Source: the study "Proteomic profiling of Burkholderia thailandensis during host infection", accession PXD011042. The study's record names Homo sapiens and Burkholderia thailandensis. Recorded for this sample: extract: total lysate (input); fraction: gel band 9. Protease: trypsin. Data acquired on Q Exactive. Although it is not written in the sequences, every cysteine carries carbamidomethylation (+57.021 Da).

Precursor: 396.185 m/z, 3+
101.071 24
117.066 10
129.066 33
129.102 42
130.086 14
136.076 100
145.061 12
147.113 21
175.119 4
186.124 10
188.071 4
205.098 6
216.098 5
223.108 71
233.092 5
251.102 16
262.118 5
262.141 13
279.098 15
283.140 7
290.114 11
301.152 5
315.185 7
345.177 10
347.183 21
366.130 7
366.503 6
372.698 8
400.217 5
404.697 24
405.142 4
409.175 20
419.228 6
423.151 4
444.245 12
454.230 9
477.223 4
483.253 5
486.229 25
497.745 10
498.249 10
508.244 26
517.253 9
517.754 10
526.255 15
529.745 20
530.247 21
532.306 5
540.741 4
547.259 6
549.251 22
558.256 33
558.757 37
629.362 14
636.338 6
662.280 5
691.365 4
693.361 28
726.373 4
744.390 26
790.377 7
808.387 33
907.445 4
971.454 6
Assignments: 101.071: a2+, 117.066: internal-GS-CO, 129.066: b2+, 129.102: y1-H2O+, 130.086: y1-NH3+, 136.076: Imm-Y, 145.061: internal-GS, 147.113: y1+, 186.124: internal-GK, 216.098: b3+, 223.108: internal-SY-CO, 233.092: internal-SY-H2O, 251.102: internal-SY, 262.141: y2+, 279.098: internal-YD, 301.152: internal-DGK, 315.185: y6-CH4SO++, 345.177: y3-CH4SO+, 347.183: y6++, 366.130: internal-SYD, 372.698: y7-CH4SO++, 400.217: internal-DGKV, 404.697: y7++, 409.175: y3+, 423.151: internal-GSYD, 444.245: y4-CH4SO+, 454.230: y8-CH4SO++, 477.223: y8-H2O++, 486.229: y8++, 497.745: y9-CH4SO++, 498.249: y9-CH4SO++ M+1, 508.244: y4+, 526.255: y10-CH4SO++, 529.745: y9++, 530.247: y9++ M+1, 549.251: y10-H2O++, 558.256: y10++, 558.757: y10++ M+1, 629.362: y6-CH4SO+, 636.338: y5+, 662.280: b7-NH3+, 693.361: y6+, 744.390: y7-CH4SO+, 790.377: y7-H2O+, 808.387: y7+, 971.454: y8+
Interpretation: AGSYDGKVM(ox)DK
Est. probability: 0.99
PTMs: oxidation on M9
Explained intensity: 90%
Backbone bonds with an ion: 10 of 10
Order not fixed by the main ion series: none